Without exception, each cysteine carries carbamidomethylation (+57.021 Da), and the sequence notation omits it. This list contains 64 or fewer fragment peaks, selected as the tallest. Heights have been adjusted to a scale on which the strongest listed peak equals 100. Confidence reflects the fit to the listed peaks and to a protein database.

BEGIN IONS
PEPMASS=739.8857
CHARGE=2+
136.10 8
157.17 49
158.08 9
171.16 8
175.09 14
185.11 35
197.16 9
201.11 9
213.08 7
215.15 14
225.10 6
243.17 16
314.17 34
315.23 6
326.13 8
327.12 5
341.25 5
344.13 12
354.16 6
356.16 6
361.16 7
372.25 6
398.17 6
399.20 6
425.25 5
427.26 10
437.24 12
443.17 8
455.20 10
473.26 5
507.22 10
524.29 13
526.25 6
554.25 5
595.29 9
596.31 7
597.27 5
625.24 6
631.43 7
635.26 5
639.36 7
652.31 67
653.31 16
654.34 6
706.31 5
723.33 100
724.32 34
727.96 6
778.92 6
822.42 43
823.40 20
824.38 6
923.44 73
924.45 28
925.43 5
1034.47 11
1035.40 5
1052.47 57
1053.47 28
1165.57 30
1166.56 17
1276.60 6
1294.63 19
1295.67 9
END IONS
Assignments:
175.09  y1+ +R
361.16  y2+ +W
524.29  y3+ +Y
595.29  y4+ +A
652.31  y5+ +G
723.33  y6+ +A
822.42  y7+ +V
923.44  y8+ +T
1052.47  y9+ +E
1165.57  y10+ +L
1294.63  y11+ +E
185.11  b2+ +AI
314.17  b3+ +E
427.26  b4+ +L
344.13  y2-NH3+
507.22  y3-NH3+
635.26  y5-NH3+
706.31  y6-NH3+
1034.47  y9-H2O+
639.36  b6-H2O+
157.17  a2+
136.10  imm. Y
653.31  y5+ isotope
724.32  y6+ isotope
823.40  y7+ isotope
924.45  y8+ isotope
1053.47  y9+ isotope
1166.56  y10+ isotope
1295.67  y11+ isotope
Likeliest peptide: AIELETVAGAYWR
Match confidence: 0.99
Explained intensity: 76%
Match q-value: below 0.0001
Source protein: Threonine--tRNA ligase (thrS, Q115S7)
Taxon: Trichodesmium erythraeum
Neutral mass: 1477.757 Da
Order not shown by the fragments: A1-I2

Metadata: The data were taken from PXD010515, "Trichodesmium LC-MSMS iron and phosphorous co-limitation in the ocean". Species: Trichodesmium erythraeum IMS101. Trichodesmium erythraeum IMS101 was grown under replete, iron-limited, phosphorus-limited and Fe/P co-limited conditions. Cell lines had been selected under 380 or 750 ppm CO2 for about 7 years. The study compares label-free proteomes across nutrient and CO2 treatments with three biological replicates each. Conditions of this sample: strain: IMS101. Enzymatic digestion was performed using trypsin. What were the spectra measured on? Orbitrap Fusion. MS2 resolution: low (0.5 m/z tolerance).